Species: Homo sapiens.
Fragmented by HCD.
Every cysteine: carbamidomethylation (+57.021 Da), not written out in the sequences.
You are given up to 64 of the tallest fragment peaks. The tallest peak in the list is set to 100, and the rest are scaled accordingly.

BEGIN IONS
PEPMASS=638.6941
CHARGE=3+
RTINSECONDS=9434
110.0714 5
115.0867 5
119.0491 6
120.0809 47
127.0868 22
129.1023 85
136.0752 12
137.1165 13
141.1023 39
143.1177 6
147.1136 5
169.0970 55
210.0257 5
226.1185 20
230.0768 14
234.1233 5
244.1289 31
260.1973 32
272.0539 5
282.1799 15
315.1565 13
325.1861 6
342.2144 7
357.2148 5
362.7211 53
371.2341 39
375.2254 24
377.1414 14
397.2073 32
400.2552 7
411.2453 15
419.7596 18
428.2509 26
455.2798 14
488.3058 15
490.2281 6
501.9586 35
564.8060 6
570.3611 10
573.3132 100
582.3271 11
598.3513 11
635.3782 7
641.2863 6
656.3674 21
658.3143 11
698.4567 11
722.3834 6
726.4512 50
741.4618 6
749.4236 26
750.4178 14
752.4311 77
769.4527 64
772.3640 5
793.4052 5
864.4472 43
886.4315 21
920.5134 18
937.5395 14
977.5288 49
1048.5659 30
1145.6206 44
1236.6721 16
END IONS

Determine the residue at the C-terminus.
That is leucine or isoleucine (L/I).

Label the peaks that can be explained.
F immonium at 120.0809; int. PA-CO at 141.1023; int. PA at 169.0970; int. DN at 230.0768; int. DK at 244.1289; y_2 at 260.1973; int. IPA at 282.1799; b_3-NH3 at 325.1861; b_3 at 342.2144; y_3-H2O at 357.2148; y_3 at 375.2254; int. EGIP at 397.2073; int. GLKE at 428.2509; y_4 at 488.3058; int. LDNF at 490.2281; y_10-NH3(2+) at 564.8060; y_10(2+) at 573.3132; b_5-NH3 at 582.3271; y_5 at 635.3782; b_6 at 656.3674; a_7 at 741.4618; y_6 at 749.4236; b_7-NH3 at 752.4311; b_7 at 769.4527; y_7 at 864.4472; b_9-NH3 at 920.5134; b_9 at 937.5395; y_8 at 977.5288; y_9 at 1048.5659; y_10 at 1145.6206

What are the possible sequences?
{"[+43.0058]-KGLKEGIPALDNFLDKL": "confident, 98%"}

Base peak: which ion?
The identity of the m/z 573.3132 peak is y_10(2+): the last 10 residues (PALDNFLDKL), charge 2+.